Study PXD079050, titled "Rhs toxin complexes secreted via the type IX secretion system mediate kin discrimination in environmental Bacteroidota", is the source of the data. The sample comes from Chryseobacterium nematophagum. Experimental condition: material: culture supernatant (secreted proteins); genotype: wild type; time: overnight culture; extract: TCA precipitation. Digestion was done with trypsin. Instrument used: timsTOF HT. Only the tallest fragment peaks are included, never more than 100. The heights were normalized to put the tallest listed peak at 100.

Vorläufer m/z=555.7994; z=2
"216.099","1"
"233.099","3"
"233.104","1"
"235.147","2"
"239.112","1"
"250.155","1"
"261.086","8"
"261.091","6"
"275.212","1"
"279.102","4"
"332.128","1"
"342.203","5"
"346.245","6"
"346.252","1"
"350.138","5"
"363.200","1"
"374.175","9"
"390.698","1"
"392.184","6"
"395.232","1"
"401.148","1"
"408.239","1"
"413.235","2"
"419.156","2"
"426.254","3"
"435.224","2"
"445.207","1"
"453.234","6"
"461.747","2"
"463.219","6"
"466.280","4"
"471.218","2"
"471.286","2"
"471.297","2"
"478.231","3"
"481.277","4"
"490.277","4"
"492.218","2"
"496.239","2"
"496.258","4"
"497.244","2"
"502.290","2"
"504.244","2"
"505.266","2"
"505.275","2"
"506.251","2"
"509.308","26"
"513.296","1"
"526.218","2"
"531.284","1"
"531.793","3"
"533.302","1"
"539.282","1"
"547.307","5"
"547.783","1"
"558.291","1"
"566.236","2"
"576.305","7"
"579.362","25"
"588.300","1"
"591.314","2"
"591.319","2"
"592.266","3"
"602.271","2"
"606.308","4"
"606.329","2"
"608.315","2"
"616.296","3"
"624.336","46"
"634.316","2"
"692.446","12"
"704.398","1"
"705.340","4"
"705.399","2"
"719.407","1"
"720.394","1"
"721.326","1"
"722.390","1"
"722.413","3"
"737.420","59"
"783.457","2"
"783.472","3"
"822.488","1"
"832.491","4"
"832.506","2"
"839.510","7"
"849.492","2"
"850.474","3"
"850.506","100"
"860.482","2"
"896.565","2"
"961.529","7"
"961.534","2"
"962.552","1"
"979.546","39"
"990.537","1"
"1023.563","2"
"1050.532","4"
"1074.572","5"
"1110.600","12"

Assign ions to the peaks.
850.506 y7
737.420 y6
624.336 y5
979.546 y8
509.308 y4
374.175 b3
392.184 internal-LDY
463.219 internal-LDYA
261.091 b2
346.245 y3
342.203 internal-LLD
832.491 y7-H2O
490.277 y8++
478.231 internal-DYAK
233.099 a2
961.534 y8-H2O
606.329 y5-H2O
505.266 internal-LLDY
720.394 y6-NH3
719.407 y6-H2O

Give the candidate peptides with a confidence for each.
- MELLDYAKK | 0.99